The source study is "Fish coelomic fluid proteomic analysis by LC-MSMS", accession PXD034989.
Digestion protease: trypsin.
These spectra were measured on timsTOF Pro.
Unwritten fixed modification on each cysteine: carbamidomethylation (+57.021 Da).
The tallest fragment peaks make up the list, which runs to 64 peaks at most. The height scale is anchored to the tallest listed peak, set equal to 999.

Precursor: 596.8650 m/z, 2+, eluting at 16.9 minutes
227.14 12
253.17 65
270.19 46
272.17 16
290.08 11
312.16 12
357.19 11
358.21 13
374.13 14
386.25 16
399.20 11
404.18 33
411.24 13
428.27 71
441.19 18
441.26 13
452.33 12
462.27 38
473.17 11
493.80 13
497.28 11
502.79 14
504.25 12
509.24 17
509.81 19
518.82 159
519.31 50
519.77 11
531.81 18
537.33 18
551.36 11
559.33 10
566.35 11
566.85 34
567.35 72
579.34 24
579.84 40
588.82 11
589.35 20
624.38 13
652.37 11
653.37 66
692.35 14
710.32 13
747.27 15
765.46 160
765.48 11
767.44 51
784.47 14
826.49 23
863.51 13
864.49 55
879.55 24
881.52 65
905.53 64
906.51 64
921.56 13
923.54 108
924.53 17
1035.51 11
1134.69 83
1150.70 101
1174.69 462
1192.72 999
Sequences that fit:
* LRPIAVDRPR [firm]
PTMs: none | Error: -3.8 ppm | Share of listed intensity explained: 50% | Bond coverage: 6 of 9 | Stretches of unproven order: L1-R2, I4-A5, V6-D7
Peak labels:
mz,ion
253.17,b2-NH3
270.19,b2
272.17,y2
411.24,y3-NH3
428.27,y3
462.27,y8++
509.81,b9++
531.81,y9-NH3++
551.36,b5
652.37,internal PIAVDR
765.46,b7
826.49,y7
905.53,y8-H2O
906.51,y8-NH3
921.56,b8
923.54,y8
1192.72,precursor